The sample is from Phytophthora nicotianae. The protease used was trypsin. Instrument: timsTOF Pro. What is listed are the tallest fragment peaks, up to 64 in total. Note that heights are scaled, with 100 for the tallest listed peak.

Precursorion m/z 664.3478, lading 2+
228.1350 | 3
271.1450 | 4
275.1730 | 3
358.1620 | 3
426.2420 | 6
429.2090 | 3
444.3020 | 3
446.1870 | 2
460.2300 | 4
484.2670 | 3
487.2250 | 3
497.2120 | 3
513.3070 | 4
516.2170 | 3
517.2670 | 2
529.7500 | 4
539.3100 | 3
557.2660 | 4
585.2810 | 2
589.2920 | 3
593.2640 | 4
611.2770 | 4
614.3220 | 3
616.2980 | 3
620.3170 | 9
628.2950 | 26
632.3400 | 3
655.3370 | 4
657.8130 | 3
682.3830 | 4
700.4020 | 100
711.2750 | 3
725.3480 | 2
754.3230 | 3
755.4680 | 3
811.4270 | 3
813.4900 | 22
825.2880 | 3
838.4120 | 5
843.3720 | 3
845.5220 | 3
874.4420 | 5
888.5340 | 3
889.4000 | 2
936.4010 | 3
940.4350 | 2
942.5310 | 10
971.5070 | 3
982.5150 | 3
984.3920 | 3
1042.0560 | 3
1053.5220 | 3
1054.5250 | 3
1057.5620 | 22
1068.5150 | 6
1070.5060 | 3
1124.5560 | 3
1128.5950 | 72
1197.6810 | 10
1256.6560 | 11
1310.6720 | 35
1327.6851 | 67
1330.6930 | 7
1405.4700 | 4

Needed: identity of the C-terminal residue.
Lysine, i.e. K.

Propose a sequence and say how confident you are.
AQADELPSQLAGK
Posterior probability: 99%
Alternatives: none

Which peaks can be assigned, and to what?
700.4020 is y7, 1128.5950 is y11, 1327.6851 is precursor, 628.2950 is b6, 813.4900 is y8, 1057.5620 is y10, 1256.6560 is y12, 942.5310 is y9, 620.3170 is y12-NH3^2+, 655.3370 is precursor-H2O^2+, 271.1450 is b3, 611.2770 is b6-NH3, 682.3830 is y7-H2O, 358.1620 is internal DEL, 1124.5560 is b11, 1054.5250 is b10 13C, 1053.5220 is b10, 275.1730 is y3, 940.4350 is b9, 725.3480 is b7